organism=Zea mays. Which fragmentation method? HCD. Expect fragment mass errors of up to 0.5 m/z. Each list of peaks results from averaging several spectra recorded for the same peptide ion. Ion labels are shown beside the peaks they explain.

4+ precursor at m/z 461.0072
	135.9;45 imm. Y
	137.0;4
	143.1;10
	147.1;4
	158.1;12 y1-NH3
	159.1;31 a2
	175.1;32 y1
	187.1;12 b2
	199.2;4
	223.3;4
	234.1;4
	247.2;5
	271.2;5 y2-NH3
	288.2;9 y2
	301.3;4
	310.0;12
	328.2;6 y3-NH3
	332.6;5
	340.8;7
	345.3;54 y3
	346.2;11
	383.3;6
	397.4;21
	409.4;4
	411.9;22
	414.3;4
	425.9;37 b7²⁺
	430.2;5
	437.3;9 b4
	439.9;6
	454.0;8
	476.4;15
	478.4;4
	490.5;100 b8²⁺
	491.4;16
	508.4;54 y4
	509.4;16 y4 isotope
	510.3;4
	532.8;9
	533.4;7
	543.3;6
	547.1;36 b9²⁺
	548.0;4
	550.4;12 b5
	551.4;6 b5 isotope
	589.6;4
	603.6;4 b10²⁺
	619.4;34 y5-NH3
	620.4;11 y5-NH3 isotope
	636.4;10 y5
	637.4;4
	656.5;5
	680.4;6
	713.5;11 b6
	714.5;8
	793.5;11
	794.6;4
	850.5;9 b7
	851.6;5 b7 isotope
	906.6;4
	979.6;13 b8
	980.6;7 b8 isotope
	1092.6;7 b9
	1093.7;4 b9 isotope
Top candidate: SVLHIYHELIQYGLR (0.99)
PTMs: none
Calculated monoisotopic mass: 1839.9996 Da
Bond coverage: 12 of 14
Residues the ladder does not order: S1-V2, L3-H4